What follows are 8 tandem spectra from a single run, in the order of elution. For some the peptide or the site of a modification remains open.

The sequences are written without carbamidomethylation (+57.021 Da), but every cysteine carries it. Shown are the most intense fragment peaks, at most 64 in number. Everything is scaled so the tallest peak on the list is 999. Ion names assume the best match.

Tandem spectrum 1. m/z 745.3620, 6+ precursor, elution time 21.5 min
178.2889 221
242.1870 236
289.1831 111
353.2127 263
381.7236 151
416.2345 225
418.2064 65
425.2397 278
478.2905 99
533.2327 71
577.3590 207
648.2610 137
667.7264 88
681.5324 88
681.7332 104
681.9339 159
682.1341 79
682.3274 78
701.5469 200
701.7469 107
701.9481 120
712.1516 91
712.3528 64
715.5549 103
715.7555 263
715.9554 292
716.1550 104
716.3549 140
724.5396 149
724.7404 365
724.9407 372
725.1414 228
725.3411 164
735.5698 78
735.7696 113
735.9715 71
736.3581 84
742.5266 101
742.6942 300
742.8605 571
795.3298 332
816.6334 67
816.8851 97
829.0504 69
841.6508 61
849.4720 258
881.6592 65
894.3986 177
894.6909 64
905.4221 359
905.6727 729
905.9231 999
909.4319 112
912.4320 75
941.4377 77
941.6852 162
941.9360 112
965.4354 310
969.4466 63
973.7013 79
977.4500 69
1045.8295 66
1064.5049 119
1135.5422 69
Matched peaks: 742.8605: prec-NH3^6+2i | 795.3298: y6 | 965.4354: y8 | 742.6942: prec-NH3^6+i | 425.2397: b8^2 | 353.2127: b6^2 | 849.4720: b8 | 416.2345: b8-H2O^2 | 577.3590: b5 | 894.3986: y7 | 381.7236: b7^2 | 648.2610: y5 | 1064.5049: y9 | 289.1831: b5^2 | 742.5266: prec-NH3^6 | 478.2905: b4 | 682.3274: b18^3 | 533.2327: y4 | 977.4500: y17^2 | 1135.5422: y10 | 418.2064: y3
Shortlist:
1) RIHAVQGSPCVETCQHALDQLIMHSQPTHAVAVFDDENR	fairly high, 90%
Modified residues: only the fixed ones
Calculated monoisotopic mass: 4466.1067 Da

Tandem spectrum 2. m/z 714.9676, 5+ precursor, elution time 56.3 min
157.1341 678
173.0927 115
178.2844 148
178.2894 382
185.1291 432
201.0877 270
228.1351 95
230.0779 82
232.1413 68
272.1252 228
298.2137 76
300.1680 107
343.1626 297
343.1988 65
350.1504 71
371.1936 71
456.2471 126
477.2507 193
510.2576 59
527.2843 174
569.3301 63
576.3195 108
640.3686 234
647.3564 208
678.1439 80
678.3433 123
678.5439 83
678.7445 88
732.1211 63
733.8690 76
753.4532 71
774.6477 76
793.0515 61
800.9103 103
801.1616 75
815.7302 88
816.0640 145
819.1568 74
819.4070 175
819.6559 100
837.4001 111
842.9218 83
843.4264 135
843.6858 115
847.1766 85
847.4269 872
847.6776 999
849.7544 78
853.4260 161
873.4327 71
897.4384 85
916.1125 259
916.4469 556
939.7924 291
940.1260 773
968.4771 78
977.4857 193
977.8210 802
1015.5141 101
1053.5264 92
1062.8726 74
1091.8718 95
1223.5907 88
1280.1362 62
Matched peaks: 977.8210: y28^3 | 940.1260: y27^3 | 157.1341: a2 | 916.4469: y26^3 | 185.1291: b2 | 343.1626: int IND | 201.0877: int AE | 640.3686: b6 | 272.1252: int AEA | 647.3564: y6 | 477.2507: y4 | 527.2843: b5 | 816.0640: y23^3 | 456.2471: int IIND | 678.3433: y32^5+i | 173.0927: int AE-CO | 576.3195: y5 | 1015.5141: y29^3 | 228.1351: int IN | 1091.8718: y31^3 | 678.7445: y32^5+3i | 1223.5907: y23^2 | 897.4384: y25^3 | 678.5439: y32^5+2i | 230.0779: int ND | 678.1439: y32^5 | 298.2137: b3 | 753.4532: b7 | 371.1936: int AEAV | 1280.1362: y24^2 | 510.2576: b5-NH3
Shortlist:
1) AIINDILAGMLDAGHAKVM(ox)EGRAEAVTCAVMQAK	fairly high, 85%
Modified residues: oxidation on M19
Calculated monoisotopic mass: 3569.7827 Da

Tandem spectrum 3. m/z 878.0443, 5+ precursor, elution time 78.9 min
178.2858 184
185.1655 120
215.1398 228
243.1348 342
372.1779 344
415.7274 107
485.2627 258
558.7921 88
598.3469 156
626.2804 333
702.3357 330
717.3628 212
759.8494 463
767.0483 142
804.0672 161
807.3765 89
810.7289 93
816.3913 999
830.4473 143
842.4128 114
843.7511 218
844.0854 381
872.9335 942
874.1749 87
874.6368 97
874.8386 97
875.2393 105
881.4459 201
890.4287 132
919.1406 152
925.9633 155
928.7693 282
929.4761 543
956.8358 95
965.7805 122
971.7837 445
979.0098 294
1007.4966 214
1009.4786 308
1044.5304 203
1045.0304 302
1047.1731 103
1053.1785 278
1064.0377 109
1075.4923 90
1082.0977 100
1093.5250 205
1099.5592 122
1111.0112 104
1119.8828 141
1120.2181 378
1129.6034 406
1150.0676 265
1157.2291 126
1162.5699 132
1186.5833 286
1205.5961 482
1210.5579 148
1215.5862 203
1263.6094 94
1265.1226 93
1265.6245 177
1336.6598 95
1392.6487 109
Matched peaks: 816.3913: y13^2 | 872.9335: y14^2 | 929.4761: y15^2 | 759.8494: y12^2 | 1120.2181: y28^3+i | 702.3357: y11^2 | 1045.0304: y17^2+i | 979.0098: y16^2 | 1053.1785: y26^3 | 1150.0676: b20^2 | 717.3628: b6 | 1093.5250: b19^2 | 1215.5862: b21^2 | 1044.5304: y17^2 | 1265.6245: b22^2+i | 830.4473: b7 | 1119.8828: y28^3 | 1162.5699: y29^3 | 874.8386: prec-NH3^5+i | 874.6368: prec-NH3^5 | 1336.6598: y22^2 | 1265.1226: b22^2
Shortlist:
1) TM(ox)LLQNIAQSIAYNHPDCVLMVLLIDERPEEVTEMQR	fairly high, 90%
Modified residues: oxidation on M2
Calculated monoisotopic mass: 4385.1528 Da

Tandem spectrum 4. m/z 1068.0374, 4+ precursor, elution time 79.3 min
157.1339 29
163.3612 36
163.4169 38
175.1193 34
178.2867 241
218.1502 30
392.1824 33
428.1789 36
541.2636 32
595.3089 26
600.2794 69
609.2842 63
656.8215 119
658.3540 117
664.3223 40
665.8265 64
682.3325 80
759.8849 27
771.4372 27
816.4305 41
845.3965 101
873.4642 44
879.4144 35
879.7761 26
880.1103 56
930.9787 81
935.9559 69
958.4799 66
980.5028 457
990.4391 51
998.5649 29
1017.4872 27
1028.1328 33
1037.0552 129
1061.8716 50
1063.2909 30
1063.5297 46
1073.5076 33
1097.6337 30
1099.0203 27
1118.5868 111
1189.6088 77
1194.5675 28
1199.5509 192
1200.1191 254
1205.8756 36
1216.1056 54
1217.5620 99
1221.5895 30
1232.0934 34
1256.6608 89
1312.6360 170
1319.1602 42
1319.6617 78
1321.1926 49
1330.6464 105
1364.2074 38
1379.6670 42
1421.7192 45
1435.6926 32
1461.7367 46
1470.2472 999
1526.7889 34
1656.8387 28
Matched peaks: 1470.2472: y25^2 | 1200.1191: y20^2 | 1199.5509: b11-H2O | 1312.6360: b12-H2O | 1037.0552: y18^2 | 656.8215: b12-H2O^2 | 658.3540: y5 | 1118.5868: y19^2 | 1330.6464: b12 | 845.3965: b7 | 1217.5620: b11 | 1256.6608: y21^2 | 930.9787: y16^2 | 682.3325: b6 | 600.2794: b11-H2O^2 | 935.9559: b17^2 | 958.4799: b8 | 665.8265: b12^2 | 609.2842: b11^2 | 1063.5297: prec-H2O^4 | 1461.7367: y25-NH3^2 | 1421.7192: y24^2 | 873.4642: y15^2 | 664.3223: b6-H2O | 1364.2074: y23^2 | 428.1789: int PDSQ | 879.4144: b16^2 | 175.1193: y1 | 1526.7889: y26^2 | 392.1824: int YLD | 1073.5076: b9 | 541.2636: int PDSQI | 1097.6337: y9 | 998.5649: y8 | 771.4372: y6 | 1017.4872: b18^2 | 1099.0203: b19^2
Shortlist:
1) AHWSTVYLDGSLPDSQIYYLVDASYQQAVNLLPEEKR	high, 99%
Modified residues: none
Calculated monoisotopic mass: 4268.1066 Da

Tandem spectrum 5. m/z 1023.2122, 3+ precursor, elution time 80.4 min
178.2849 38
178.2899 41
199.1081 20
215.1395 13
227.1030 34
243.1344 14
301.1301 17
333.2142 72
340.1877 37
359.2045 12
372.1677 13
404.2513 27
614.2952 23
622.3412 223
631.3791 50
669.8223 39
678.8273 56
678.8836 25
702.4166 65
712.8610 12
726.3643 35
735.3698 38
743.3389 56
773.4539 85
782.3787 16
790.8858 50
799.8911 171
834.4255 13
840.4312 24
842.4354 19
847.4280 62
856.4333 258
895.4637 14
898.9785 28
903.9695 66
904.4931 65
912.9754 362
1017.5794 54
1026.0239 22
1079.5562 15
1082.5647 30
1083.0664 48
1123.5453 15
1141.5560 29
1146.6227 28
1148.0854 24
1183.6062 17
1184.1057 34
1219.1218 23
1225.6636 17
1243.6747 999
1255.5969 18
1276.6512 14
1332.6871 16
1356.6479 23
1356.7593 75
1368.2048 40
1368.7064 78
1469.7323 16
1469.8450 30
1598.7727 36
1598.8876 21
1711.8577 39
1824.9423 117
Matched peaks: 1243.6747: y12 | 912.9754: b16^2 | 856.4333: b15^2 | 622.3412: y12^2 | 799.8911: b14^2 | 1824.9423: b16 | 773.4539: y8 | 1368.7064: b25^2+i | 1356.7593: y13 | 333.2142: y3 | 903.9695: b16-H2O^2 | 904.4931: y9 | 702.4166: y7 | 847.4280: b15-H2O^2 | 678.8273: b12^2 | 743.3389: b6 | 1017.5794: y10 | 631.3791: y6 | 790.8858: b14-H2O^2 | 1083.0664: b19^2+i | 1368.2048: b25^2 | 1711.8577: b15 | 669.8223: b12-H2O^2 | 735.3698: b13^2 | 340.1877: int LPE | 1598.7727: b14 | 726.3643: b13-H2O^2 | 1184.1057: b21^2+i | 227.1030: int EP | 1469.8450: y14 | 1082.5647: b19^2 | 1141.5560: b10 | 1146.6227: y11 | 404.2513: y4 | 678.8836: y13^2 | 1148.0854: b20^2 | 614.2952: b5 | 1356.6479: b12 | 1219.1218: b22^2 | 1026.0239: b18^2 | 1598.8876: y15 | 199.1081: int PT | 1255.5969: b11 | 301.1301: b2 | 1225.6636: y12-H2O | 1183.6062: b21^2 | 1469.7323: b13 | 1332.6871: b24^2 | 1123.5453: b10-H2O | 243.1344: int LE | 372.1677: b3 | 215.1395: int TL
Shortlist:
1) YHALEEPTSLNTLELLPELMAANIASVK	high, 99%
Modified residues: none
Calculated monoisotopic mass: 3066.5947 Da

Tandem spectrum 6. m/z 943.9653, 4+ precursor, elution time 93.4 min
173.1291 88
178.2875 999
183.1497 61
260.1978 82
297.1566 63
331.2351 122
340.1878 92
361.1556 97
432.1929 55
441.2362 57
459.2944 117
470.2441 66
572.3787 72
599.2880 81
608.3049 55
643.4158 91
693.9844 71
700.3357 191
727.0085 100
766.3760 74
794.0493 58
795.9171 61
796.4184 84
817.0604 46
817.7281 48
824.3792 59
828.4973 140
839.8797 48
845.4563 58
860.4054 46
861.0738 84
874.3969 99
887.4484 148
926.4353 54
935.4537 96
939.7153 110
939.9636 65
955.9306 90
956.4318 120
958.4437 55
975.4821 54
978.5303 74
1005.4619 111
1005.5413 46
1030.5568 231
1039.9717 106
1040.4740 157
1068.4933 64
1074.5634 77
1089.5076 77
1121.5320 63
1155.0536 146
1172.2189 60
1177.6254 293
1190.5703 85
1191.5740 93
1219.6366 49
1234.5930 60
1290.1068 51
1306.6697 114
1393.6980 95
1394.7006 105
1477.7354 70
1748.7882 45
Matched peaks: 1177.6254: y11 | 1030.5568: y10 | 1040.4740: b20-H2O^2+i | 1155.0536: b22^2 | 828.4973: y8 | 331.2351: y3 | 956.4318: b18^2+i | 459.2944: y4 | 1306.6697: y12 | 1005.4619: b19^2 | 939.7153: prec-NH3^4 | 1039.9717: b20-H2O^2 | 1394.7006: y13+i | 874.3969: b17^2 | 361.1556: b3 | 1393.6980: y13 | 1191.5740: y34^3 | 643.4158: y6 | 955.9306: b18^2 | 173.1291: a2 | 1190.5703: b23^2 | 260.1978: y2 | 1089.5076: b21-H2O^2 | 572.3787: y5 | 939.9636: prec-NH3^4+i | 432.1929: b4
Shortlist:
1) SLCAFGGLDAVTHAM(ox)EAYVSVLASEFSDGQALQALK	fairly high, 90%
Modified residues: oxidation on M15
Calculated monoisotopic mass: 3771.8124 Da

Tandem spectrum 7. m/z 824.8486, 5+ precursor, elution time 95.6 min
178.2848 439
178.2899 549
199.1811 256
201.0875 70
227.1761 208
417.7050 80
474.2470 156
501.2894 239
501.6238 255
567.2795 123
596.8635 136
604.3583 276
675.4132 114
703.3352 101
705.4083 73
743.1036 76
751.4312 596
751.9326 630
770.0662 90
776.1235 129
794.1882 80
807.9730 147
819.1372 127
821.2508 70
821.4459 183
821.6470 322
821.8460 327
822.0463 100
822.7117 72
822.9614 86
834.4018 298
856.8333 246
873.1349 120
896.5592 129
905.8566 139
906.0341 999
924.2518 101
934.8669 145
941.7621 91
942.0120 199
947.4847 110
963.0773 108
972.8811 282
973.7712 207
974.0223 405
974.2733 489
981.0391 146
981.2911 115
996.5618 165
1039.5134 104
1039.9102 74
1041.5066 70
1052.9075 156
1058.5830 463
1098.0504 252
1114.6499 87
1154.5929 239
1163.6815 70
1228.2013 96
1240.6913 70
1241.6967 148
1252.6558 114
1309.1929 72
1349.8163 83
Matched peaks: 1058.5830: y29^3 | 821.8460: prec-NH3^5+2i | 821.6470: prec-NH3^5+i | 834.4018: b7 | 972.8811: y26^3 | 856.8333: y23^3 | 821.4459: prec-NH3^5 | 996.5618: y27^3 | 474.2470: b8^2 | 934.8669: y25^3 | 905.8566: y24^3 | 776.1235: y21^3 | 896.5592: y8 | 819.1372: y22^3 | 567.2795: b10^2 | 675.4132: y12^2 | 947.4847: b8 | 703.3352: b13^2 | 822.0463: prec-NH3^5+3i | 1228.2013: y22^2 | 1349.8163: y12 | 417.7050: b7^2 | 743.1036: y20^3 | 705.4083: y19^3 | 821.2508: prec-H2O^5 | 201.0875: b2 | 1163.6815: y21^2
Shortlist:
1) AEYKDNLLGEANSFLEVLEQVSHLAPLDKPVLIIGER	fairly high, 90%
Modified residues: none
Calculated monoisotopic mass: 4119.1892 Da

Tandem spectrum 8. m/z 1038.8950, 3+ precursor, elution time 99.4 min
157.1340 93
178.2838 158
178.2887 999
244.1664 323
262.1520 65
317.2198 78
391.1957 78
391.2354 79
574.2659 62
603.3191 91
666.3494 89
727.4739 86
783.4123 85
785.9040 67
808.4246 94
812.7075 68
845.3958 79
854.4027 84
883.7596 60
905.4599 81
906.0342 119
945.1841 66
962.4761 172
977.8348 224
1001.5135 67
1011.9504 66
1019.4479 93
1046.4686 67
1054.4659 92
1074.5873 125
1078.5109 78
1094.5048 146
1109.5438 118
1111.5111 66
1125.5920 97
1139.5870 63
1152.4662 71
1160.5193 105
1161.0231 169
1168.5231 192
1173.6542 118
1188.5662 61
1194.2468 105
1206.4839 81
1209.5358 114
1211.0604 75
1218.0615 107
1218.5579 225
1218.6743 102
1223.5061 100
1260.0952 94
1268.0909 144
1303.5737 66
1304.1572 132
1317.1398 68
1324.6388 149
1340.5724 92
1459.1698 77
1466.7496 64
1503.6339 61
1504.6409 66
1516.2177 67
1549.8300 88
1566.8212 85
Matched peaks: 962.4761: y9 | 1109.5438: y10 | 1125.5920: b22-NH3^2 | 1549.8300: b15 | 783.4123: y14^2 | 905.4599: y8 | 391.1957: y3 | 262.1520: y2
Shortlist:
1) (pyro)-QKVVSIGDINVANDLPFVLFGGMNVLESR	low, 60%

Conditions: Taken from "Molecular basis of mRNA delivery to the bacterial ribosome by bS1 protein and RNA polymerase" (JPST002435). The sample derives from Escherichia coli. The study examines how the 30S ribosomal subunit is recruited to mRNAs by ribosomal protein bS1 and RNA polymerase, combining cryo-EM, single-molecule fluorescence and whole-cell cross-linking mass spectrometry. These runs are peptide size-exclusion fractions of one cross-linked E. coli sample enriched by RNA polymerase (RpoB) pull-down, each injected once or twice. Sample details: fraction: peptide SEC fraction 5. For digestion, trypsin was used. The spectra come from Orbitrap Fusion Lumos, and fragmentation was by HCD.